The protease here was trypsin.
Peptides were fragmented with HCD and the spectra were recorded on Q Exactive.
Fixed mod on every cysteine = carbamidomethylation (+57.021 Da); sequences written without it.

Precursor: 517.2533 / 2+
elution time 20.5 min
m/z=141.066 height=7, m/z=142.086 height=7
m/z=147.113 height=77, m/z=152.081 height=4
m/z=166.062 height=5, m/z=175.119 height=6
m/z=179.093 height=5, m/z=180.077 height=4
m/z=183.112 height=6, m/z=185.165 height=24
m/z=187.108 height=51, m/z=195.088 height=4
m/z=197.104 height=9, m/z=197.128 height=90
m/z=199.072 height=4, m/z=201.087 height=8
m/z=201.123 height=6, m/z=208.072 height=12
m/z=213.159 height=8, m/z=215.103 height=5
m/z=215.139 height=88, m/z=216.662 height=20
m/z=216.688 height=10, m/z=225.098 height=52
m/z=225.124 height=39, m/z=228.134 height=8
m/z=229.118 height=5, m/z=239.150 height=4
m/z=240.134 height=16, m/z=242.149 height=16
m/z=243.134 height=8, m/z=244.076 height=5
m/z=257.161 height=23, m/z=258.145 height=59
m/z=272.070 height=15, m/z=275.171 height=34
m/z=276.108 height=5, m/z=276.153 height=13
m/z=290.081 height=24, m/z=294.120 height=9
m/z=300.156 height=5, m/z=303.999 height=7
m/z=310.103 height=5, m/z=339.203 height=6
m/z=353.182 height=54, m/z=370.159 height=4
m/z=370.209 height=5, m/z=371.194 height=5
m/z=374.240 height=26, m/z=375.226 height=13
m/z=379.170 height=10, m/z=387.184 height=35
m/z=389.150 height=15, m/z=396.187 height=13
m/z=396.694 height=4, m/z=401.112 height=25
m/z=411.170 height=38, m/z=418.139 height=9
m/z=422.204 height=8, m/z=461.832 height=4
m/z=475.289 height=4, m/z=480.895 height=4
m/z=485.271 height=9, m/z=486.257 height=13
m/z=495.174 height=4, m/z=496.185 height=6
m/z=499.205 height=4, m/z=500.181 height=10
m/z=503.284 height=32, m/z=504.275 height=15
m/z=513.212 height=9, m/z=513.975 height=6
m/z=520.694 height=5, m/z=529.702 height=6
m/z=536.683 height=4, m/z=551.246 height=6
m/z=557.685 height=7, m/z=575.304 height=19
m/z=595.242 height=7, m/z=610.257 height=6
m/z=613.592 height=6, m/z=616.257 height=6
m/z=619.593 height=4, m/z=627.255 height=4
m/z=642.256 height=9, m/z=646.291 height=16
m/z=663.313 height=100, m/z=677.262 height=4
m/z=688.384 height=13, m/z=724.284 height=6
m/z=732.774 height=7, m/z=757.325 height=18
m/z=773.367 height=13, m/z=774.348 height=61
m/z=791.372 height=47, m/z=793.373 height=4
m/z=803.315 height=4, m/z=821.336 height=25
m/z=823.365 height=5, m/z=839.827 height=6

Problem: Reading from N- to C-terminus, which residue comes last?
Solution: K = lysine.

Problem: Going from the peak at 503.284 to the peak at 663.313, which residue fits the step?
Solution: The gap is 160.029, which matches cysteine (C) with carbamidomethylation, residue mass 160.031.

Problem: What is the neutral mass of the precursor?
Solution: 1032.492 Da, from (m/z − 1.00728) × 2.

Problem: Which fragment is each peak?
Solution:
* 147.11 = y1 +K
* 275.17 = y2 +Q
* 374.24 = y3 +V
* 503.28 = y4 +E
* 663.31 = y5 +C
* 791.37 = y6 +Q
* 396.19 = y6²⁺
* 243.13 = b2 +EL
* 371.19 = b3 +Q
* 257.16 = y2-H2O
* 258.15 = y2-NH3
* 485.27 = y4-H2O
* 486.26 = y4-NH3
* 646.29 = y5-NH3
* 773.37 = y6-H2O
* 774.35 = y6-NH3
* 387.18 = y6-H2O²⁺
* 225.12 = b2-H2O
* 353.18 = b3-H2O
* 513.21 = b4-H2O
* 642.26 = b5-H2O
* 215.14 = a2
* 201.12 = int. EV-CO
* 228.13 = int. VQ
* 229.12 = int. EV
* 242.15 = int. LQ
* 272.07 = int. CE-H2O
* 290.08 = int. CE
* 389.15 = int. CEV
* 418.14 = int. QCE

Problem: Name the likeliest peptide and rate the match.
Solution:
  ELQCEVQK: confident

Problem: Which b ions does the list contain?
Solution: b2 and b3.